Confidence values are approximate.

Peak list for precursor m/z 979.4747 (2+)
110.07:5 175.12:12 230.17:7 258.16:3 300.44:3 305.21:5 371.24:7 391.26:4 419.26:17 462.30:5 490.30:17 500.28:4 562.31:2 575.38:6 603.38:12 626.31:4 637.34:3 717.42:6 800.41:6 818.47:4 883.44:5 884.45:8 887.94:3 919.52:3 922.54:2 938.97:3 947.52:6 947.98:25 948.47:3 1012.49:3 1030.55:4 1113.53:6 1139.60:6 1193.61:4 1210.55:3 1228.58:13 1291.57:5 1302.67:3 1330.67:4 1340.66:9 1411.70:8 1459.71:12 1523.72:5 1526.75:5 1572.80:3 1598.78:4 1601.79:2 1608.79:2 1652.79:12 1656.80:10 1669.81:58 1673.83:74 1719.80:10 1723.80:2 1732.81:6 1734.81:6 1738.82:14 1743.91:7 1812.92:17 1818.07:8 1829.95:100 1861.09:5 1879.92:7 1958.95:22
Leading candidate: (tmtpro)-NAINTEM(ox)YHEIM(ox)R
How sure: 99%
Modified residues: a TMTpro tag on the N-terminus, oxidation on M7 and oxidation on M12; Monoisotopic mass: 1956.9358 Da; Error: -0.5 ppm; Share of listed intensity explained: 25%; Backbone bonds with an ion: 8 of 12; Organism: Homo sapiens; Measured neutral mass: 1956.935 Da
Fragment assignments: Imm-H 110.07, y1 175.12, y2-CH4SO 258.16, intact tag 305.21, y3-CH4SO 371.24, a1 391.26, b1 419.26, a2 462.30, b2 490.30, y4-CH4SO 500.28, a3 575.38, b3 603.38, y5-CH4SO 637.34, b4 717.42, y6-CH4SO 800.41, b5 818.47, a6 919.52, b6 947.52, b7-CH4SO 1030.55, b8-CH4SO 1193.61, y10-CH4SO 1291.57, b9-CH4SO 1330.67, b10-CH4SO 1459.71, b10 1523.72, b11-CH4SO 1572.80

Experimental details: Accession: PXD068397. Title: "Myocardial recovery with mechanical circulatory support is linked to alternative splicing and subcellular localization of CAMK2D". The biological material was derived from Homo sapiens. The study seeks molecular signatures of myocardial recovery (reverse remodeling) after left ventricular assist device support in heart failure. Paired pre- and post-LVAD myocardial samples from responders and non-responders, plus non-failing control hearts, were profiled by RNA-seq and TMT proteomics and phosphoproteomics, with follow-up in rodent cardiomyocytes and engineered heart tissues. Protease used: trypsin. The instrument used was Q Exactive HF-X. The software merged each recognised isotope cluster into one peak at charge 1.